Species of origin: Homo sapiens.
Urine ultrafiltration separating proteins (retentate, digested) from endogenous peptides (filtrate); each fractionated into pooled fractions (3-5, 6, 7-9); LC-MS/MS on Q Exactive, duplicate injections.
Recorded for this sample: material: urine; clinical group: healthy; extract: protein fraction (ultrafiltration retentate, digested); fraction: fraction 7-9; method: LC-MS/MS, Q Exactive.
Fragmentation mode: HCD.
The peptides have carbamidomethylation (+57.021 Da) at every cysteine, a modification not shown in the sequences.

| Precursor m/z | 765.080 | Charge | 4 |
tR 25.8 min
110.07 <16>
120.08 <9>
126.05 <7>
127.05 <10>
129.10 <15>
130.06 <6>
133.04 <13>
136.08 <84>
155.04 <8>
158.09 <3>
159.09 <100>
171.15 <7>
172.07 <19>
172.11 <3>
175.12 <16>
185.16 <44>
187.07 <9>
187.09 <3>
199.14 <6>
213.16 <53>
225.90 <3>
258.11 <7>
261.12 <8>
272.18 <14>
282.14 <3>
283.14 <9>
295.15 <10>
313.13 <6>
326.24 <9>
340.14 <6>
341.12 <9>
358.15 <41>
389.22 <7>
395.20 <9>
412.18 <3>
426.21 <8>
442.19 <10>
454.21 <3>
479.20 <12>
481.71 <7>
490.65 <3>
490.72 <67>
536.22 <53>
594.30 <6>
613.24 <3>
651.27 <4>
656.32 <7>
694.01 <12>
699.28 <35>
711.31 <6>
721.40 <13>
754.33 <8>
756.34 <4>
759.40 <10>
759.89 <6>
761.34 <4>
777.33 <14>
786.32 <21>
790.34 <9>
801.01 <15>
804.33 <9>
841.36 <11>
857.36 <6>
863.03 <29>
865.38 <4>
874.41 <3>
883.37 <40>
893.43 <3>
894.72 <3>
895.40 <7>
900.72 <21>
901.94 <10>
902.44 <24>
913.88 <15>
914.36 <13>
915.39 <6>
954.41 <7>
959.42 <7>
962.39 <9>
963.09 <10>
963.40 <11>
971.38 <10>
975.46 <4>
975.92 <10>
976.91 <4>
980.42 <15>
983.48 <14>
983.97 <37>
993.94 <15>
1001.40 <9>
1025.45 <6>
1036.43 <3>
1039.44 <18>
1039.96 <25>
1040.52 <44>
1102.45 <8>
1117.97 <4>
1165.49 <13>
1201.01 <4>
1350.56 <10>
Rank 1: GNWIGEAPYKN[Deamidated]GRPCSECPPSYGGSCR, probability 0.99
Mods: deamidation on N11
Formula: C128H189N39O43S3
Calculated mass: 3056.2964 Da
Source protein: Cysteine-rich secretory protein LCCL domain-containing 2 (CRISPLD2, Q9H0B8)
Observed mass: 3056.291 Da
Order taken from the database: G1-N2, G5-E6, P8-K10, G12-E17, G24-C26
Peak assignments: [(175.12, "y1"), (479.20, "y4"), (536.22, "y5"), (699.28, "y6"), (786.32, "y7"), (883.37, "y8"), (442.19, "y8²⁺"), (980.42, "y9"), (490.72, "y9²⁺"), (913.88, "y16²⁺"), (971.38, "y17²⁺"), (1165.49, "y20²⁺"), (777.33, "y20³⁺"), (1201.01, "y21²⁺"), (801.01, "y21³⁺"), (863.03, "y23³⁺"), (900.72, "y24³⁺"), (172.07, "b2"), (358.15, "b3"), (959.42, "b17²⁺"), (1039.44, "b18²⁺"), (841.36, "b22³⁺"), (158.09, "y1-NH3"), (963.40, "y9-NH3"), (481.71, "y9-H2O²⁺"), (962.39, "y17-H2O²⁺"), (155.04, "b2-NH3"), (340.14, "b3-H2O"), (341.12, "b3-NH3"), (454.21, "b4-NH3"), (711.31, "b7-NH3"), (187.07, "int GE"), (258.11, "int GEA"), (261.12, "int PY"), (282.14, "int PPS"), (389.22, "int PYK"), (426.21, "int N[Deamidated]GRP"), (133.04, "immonium C(cam)"), (136.08, "immonium Y"), (159.09, "immonium W")]